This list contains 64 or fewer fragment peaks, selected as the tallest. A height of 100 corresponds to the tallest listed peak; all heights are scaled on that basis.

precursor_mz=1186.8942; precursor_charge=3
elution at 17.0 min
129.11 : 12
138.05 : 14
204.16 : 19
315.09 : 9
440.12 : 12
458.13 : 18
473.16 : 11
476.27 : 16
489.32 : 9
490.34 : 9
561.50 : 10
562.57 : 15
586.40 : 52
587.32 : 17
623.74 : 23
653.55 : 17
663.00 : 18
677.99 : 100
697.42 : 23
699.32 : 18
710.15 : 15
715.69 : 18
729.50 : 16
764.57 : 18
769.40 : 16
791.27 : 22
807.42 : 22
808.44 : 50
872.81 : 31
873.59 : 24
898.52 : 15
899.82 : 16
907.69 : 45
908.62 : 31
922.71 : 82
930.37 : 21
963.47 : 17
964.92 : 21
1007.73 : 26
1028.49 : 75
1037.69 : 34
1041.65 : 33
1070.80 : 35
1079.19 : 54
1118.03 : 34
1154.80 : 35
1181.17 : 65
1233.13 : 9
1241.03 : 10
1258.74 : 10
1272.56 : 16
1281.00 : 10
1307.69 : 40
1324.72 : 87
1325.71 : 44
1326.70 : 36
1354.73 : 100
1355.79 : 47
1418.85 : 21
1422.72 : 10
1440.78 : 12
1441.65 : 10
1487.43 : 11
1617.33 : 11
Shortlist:
- SEGTTPEKNAASQQDAVTEGAMPAATGKDQPPSTGK selected as M+1 (0.85)
PTMs: none
Molecular formula: C145H237N43O59S
Calculated mass: 3556.6587 Da
Intensity explained: 38%
From protein: Myb-binding protein 1A (Mybbp1a, Q7TPV4)
Observed mass: 3557.661 Da (M+1 peak)
Ion assignments:
204.16 y2
489.32 y5
586.40 y6
1354.73 y14
677.99 y14++
807.42 y17++
922.71 y19++
1007.73 y21++
1307.69 y27++
476.27 b5
473.16 b9++
715.69 b14++
808.44 b16++
1422.72 b29++
129.11 y1-H2O
697.42 y7-NH3
458.13 b5-H2O
1272.56 b26++ or y26++
1355.79 y14 13C

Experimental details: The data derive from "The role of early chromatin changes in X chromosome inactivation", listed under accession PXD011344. Organism(s): Mus musculus. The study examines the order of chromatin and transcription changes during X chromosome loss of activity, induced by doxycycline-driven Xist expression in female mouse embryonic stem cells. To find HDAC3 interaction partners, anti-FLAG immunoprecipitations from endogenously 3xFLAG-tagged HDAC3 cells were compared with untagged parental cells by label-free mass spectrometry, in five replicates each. Experimental condition: strain: TX1072 female embryonic stem cell line or derived clone; material: embryonic stem cell nuclear extract; extract: anti-FLAG immunoprecipitation, on-bead digest. Protease: trypsin. The spectra come from Orbitrap Fusion, and fragmentation was by HCD. Fragment m/z values are accurate only to about 0.5.